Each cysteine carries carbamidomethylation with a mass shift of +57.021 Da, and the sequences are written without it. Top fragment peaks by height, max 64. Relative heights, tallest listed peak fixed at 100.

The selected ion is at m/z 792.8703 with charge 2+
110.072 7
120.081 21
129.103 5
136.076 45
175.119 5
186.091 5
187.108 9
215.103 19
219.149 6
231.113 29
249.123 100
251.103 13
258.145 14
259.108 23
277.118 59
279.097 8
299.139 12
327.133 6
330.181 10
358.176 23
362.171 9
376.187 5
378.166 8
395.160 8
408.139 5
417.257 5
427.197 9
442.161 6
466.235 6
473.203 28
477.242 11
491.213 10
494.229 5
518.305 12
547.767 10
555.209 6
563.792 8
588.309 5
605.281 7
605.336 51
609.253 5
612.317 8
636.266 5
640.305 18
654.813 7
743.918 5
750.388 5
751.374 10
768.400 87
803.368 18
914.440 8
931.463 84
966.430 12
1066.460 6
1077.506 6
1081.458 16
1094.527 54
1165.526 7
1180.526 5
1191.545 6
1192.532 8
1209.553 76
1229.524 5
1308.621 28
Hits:
- EFVDYYYSTNRK, 99%
Elemental formula: C73H101N17O23
Calculated monoisotopic mass: 1583.7256 Da
Mass error: +0.3 ppm
Matched intensity: 79%
Backbone bonds with an ion: 8 of 11
Organism: Homo sapiens
Residues whose order the peaks leave open: E1-F2, N10-K12
Matched peaks: 120.081 immonium F, 129.103 y1-H2O, 136.076 immonium Y, 187.108 int(VD-CO), 215.103 int(VD), 249.123 a2, 251.103 int(YS), 259.108 b2-H2O, 277.118 b2, 279.097 int(DY), 299.139 int(YY-CO), 327.133 int(YY), 358.176 b3-H2O, 362.171 int(FVD), 376.187 b3, 378.166 int(VDY), 417.257 y3, 442.161 int(DYY), 466.235 y7 2+, 473.203 b4-H2O, 491.213 b4, 518.305 y4, 547.767 y8 2+, 588.309 y5-NH3, 605.281 y9 2+, 605.336 y5, 636.266 b5-H2O, 654.813 y10 2+, 750.388 y6-H2O, 751.374 y6-NH3, 768.400 y6, 914.440 y7-NH3, 931.463 y7, 1077.506 y8-NH3, 1094.527 y8, 1191.545 y9-H2O, 1192.532 y9-NH3, 1209.553 y9, 1308.621 y10

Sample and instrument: Origin (species): Homo sapiens. Enzymatic digestion was performed using trypsin. For these spectra the fragmentation method was HCD.